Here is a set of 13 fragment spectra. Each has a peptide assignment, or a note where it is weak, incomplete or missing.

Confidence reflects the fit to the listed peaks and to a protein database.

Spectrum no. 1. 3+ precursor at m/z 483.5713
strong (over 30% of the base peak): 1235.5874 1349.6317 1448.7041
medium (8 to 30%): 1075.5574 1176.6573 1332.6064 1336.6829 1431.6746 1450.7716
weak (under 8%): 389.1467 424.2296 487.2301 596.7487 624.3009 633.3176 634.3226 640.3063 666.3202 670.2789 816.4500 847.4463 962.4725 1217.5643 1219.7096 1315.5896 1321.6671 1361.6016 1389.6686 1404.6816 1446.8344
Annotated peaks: 389.1467: internal C(+57.02)LD; 424.2296: y5++; 487.2301: b4+; 633.3176: y4+; 666.3202: y9-H2O++; 847.4463: y5+; 962.4725: y6+; 1075.5574: y7+; 1235.5874: y8+; 1332.6064: y9-NH3+; 1349.6317: y9+; 1448.7041: precursor+
Sequences that fit:
1. VNC(+57.02)LDK(+86.04)YWHK, 90%
Formula: C66H97N17O18S | Calculated monoisotopic mass: 1447.6918 Da | Error: +0.2 ppm | Backbone bonds with an ion: 6 of 9

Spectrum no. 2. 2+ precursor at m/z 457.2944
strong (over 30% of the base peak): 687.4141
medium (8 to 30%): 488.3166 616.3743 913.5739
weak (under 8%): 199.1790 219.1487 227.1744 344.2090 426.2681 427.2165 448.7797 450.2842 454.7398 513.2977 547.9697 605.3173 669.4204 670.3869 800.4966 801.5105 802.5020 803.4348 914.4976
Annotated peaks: 199.1790: a2+; 227.1744: b2+; 344.2090: y5++; 426.2681: b4+; 448.7797: precursor-NH3++; 488.3166: y3+; 513.2977: internal AQK(+86.04)V; 616.3743: y4+; 670.3869: y5-NH3+; 687.4141: y5+; 800.4966: y6+; 913.5739: precursor+
Sequences that fit:
1. LIAQK(+86.04)VR, 85%
Formula: C41H76N12O11 | Calculated monoisotopic mass: 912.5757 Da | Error: -1.5 ppm | Backbone bonds with an ion: 4 of 6

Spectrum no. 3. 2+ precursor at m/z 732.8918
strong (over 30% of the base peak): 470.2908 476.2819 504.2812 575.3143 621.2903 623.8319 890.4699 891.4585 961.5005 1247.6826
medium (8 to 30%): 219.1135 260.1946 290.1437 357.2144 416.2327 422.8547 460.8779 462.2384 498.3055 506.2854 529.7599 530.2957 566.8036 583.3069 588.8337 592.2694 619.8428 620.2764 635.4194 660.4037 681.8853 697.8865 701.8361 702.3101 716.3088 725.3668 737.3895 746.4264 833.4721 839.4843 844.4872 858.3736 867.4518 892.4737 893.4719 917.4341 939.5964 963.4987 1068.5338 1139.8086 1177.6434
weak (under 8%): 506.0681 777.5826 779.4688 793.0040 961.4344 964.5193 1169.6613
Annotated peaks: 219.1135: b2+; 260.1946: y2+; 357.2144: y3-H2O+; 504.2812: b4+; 575.3143: b5+; 621.2903: y5+; 623.8319: y11++; 844.4872: b8+; 890.4699: y8+; 961.5005: y9+
Sequences that fit:
1. AFAK(+86.04)ALGVMDDLK, 40%

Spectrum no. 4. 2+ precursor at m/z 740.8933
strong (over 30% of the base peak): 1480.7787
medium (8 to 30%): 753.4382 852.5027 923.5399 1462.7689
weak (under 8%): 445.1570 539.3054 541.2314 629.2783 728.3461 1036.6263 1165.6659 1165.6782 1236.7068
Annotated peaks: 445.1570: b4+; 539.3054: y4+; 629.2783: b6+; 728.3461: b7+; 753.4382: y5+; 852.5027: y6+; 923.5399: y7+; 1036.6263: y8+; 1165.6659: y9+; 1236.7068: y10+; 1480.7787: precursor+
Sequences that fit:
1. EDAELAVK(+86.04)HNIR, 90%
Formula: C63H105N19O22 | Calculated monoisotopic mass: 1479.7682 Da | Error: +2.6 ppm | Backbone bonds with an ion: 7 of 11

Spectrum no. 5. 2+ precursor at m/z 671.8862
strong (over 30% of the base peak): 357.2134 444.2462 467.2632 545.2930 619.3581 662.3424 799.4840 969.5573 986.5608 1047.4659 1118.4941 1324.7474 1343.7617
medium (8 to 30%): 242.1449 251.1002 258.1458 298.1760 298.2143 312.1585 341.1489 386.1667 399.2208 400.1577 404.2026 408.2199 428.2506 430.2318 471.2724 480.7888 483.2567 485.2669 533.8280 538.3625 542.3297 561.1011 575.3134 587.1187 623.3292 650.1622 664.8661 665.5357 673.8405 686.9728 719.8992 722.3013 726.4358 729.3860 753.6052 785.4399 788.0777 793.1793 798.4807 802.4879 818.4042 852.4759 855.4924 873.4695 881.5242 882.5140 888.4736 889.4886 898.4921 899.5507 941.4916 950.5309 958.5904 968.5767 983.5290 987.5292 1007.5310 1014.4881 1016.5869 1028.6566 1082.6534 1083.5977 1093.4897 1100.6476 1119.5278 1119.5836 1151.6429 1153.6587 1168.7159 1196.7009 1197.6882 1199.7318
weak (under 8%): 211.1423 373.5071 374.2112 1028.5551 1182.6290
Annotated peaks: 298.1760: internal SPL; 357.2134: y3+; 374.2112: b3+; 428.2506: y7-NH3++; 444.2462: y4+; 485.2669: b8-NH3++; 538.3625: internal IPLK(+86.04); 545.2930: y5+; 798.4807: b6+; 855.4924: y7-NH3+; 881.5242: b7-H2O+; 969.5573: y8+; 986.5608: b8+; 1082.6534: y9+; 1196.7009: b10+
Sequences that fit:
1. IM(+15.99)IPLK(+86.04)TSPLQ, 90%
Formula: C61H107N13O18S | Calculated monoisotopic mass: 1341.7578 Da | Error: +0.1 ppm | Backbone bonds with an ion: 6 of 10

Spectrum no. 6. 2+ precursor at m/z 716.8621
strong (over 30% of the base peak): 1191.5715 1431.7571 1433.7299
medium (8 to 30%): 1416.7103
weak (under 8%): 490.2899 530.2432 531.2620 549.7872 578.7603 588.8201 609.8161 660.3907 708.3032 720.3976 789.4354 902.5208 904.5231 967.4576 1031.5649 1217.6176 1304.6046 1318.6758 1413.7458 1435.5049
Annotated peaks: 490.2899: y3+; 720.3976: y5+; 1191.5715: y9+
Sequences that fit:
1. IQPQMDMVEKK(+86.04), 20%
2. IQPQMDMVEK(+86.04)K, 10%
Too few site-determining ions to place the modification firmly.

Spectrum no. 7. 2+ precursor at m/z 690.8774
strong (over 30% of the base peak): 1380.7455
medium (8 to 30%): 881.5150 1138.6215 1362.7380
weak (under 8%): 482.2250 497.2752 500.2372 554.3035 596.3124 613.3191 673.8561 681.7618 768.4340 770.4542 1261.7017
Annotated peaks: 482.2250: b4-H2O+; 500.2372: b4+; 554.3035: y4+; 613.3191: b5+; 768.4340: y5+; 881.5150: y6+; 1138.6215: y8+; 1380.7455: precursor+
Sequences that fit:
1. EIEQLK(+86.04)EHLR, 40%

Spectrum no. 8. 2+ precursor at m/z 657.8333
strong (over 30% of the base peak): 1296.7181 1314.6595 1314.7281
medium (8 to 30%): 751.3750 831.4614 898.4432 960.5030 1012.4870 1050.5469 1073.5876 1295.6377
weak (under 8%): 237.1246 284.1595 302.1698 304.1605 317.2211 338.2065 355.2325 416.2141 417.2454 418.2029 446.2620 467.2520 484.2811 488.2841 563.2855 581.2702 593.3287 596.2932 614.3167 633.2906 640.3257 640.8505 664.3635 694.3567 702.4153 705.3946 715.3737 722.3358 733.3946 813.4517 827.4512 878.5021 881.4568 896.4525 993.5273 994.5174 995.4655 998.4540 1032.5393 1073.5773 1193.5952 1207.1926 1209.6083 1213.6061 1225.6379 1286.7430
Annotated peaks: 237.1246: a2+; 317.2211: y3+; 446.2620: y4+; 593.3287: y5+; 633.2906: b5-H2O+; 664.3635: y6+; 722.3358: b6+; 878.5021: y7+; 993.5273: y8+; 998.4540: b8+; 1032.5393: y9-H2O+; 1050.5469: y9+; 1213.6061: y10+; 1314.6595: precursor+
Sequences that fit:
1. TYGDK(+86.04)AFEVAK, 40%

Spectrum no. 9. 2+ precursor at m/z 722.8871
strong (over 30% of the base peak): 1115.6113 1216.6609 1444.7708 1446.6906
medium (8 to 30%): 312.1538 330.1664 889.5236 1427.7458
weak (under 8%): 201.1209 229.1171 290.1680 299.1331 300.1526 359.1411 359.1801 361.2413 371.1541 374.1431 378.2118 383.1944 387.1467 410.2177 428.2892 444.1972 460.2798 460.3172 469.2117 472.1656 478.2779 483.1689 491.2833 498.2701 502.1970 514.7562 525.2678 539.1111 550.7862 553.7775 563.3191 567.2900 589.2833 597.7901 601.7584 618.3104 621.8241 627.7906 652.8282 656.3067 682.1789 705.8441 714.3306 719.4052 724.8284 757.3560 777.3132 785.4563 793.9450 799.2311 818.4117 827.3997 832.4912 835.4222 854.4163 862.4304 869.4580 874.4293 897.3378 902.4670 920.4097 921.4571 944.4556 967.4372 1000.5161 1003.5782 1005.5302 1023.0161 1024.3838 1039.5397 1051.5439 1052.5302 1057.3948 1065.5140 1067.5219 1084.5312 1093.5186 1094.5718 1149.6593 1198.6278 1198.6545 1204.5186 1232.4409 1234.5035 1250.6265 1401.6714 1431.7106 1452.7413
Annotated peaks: 201.1209: a2+; 229.1171: b2+; 300.1526: internal EGL; 312.1538: b3-H2O+; 330.1664: b3+; 361.2413: y2+; 460.3172: y3+; 525.2678: internal PEGLQ; 656.3067: internal PEGLQM; 719.4052: y5+; 832.4912: y6+; 854.4163: b8+; 889.5236: y7+; 967.4372: b9-H2O+; 1067.5219: b10-NH3+; 1084.5312: b10+; 1115.6113: y9+; 1198.6545: y10-H2O+; 1216.6609: y10+; 1444.7708: precursor+
Sequences that fit:
1. EVTPEGLQMVK(+86.04)K, 80%
2. EVTPEGLQMVKK(+86.04), 10%
Too few site-determining ions to place the modification firmly.

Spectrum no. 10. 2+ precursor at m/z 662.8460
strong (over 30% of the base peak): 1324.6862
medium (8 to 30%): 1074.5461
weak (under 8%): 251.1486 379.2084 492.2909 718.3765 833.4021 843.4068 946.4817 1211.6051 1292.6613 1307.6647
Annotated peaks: 251.1486: b2+; 379.2084: b3+; 492.2909: b4+; 718.3765: y5+; 833.4021: y6+; 946.4817: y7+; 1074.5461: y8+; 1211.6051: y9+; 1324.6862: precursor+
Sequences that fit:
1. LHQLDAEK(+86.04)ER, 85%
Formula: C56H93N17O20 | Calculated monoisotopic mass: 1323.6783 Da | Error: -0.6 ppm | Backbone bonds with an ion: 5 of 9

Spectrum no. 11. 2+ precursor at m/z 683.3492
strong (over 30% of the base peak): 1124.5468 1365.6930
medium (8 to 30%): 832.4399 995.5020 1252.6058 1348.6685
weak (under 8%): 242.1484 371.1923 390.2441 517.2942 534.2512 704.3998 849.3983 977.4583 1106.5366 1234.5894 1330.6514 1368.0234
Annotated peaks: 242.1484: b2+; 371.1923: b3+; 517.2942: y4+; 534.2512: b4+; 832.4399: y6+; 849.3983: b6+; 977.4583: b7+; 995.5020: y7+; 1106.5366: y8-H2O+; 1124.5468: y8+; 1234.5894: y9-H2O+; 1252.6058: y9+; 1365.6930: precursor+
Sequences that fit:
1. IQEYEK(+58.01)QLEK, 75%

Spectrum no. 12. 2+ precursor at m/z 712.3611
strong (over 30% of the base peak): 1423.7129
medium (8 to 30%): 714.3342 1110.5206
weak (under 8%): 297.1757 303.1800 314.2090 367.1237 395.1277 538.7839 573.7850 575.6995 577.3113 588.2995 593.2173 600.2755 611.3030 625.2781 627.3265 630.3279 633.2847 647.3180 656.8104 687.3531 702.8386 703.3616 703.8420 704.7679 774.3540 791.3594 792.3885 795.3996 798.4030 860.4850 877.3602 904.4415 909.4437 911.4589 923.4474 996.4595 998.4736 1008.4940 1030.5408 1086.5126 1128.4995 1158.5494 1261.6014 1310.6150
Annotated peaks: 297.1757: b2-NH3+; 303.1800: y2+; 314.2090: b2+; 611.3030: b5-H2O+; 647.3180: y10-NH3++; 703.3616: precursor-H2O++; 703.8420: precursor-NH3++; 792.3885: b6+; 795.3996: y6+; 909.4437: y7+; 996.4595: y8+; 1110.5206: y9+; 1310.6150: y10+; 1423.7129: precursor+
Sequences that fit:
1. LK(+72.02)NSNYESIQR, 90%
Formula: C60H98N18O22 | Calculated monoisotopic mass: 1422.7103 Da | Error: -1.9 ppm | Backbone bonds with an ion: 7 of 10

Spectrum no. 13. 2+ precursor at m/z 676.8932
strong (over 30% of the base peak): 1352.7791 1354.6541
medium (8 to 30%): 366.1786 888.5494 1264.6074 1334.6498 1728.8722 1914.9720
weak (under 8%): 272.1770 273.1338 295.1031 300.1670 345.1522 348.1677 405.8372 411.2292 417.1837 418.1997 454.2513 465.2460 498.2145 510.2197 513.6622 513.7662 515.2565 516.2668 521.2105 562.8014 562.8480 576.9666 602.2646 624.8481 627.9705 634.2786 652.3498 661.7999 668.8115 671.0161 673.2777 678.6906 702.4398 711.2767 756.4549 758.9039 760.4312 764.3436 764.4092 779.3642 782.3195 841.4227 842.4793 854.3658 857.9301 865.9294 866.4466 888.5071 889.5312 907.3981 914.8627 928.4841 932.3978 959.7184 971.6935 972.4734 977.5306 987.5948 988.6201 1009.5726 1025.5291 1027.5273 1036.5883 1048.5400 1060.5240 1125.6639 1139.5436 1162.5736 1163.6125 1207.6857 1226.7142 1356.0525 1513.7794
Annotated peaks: 348.1677: b3-H2O+; 366.1786: b3+; 465.2460: b4+; 562.8480: y9++; 702.4398: y5+; 888.5494: y7+; 987.5948: y8+; 1352.7791: precursor+
Sequences that fit:
1. VEHVVSVLEKK(+86.04), 25%
2. VEHVVSVLEK(+86.04)K, 10%
Too few site-determining ions to place the modification firmly.

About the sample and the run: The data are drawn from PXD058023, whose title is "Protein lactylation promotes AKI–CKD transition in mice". The sample was taken from Mus musculus. Kidney tissue ground in liquid nitrogen and lysed in 8 M urea with deacetylase inhibitors (NAM, TSA). Proteins reduced with DTT, alkylated with iodoacetamide and digested with trypsin. Lactyl-lysine peptides enriched, analysed by LC-MS/MS on a timsTOF Pro. The sample was digested using trypsin. Data were collected on timsTOF Pro. Fragments with a clear isotope pattern were recalculated as singly charged ions.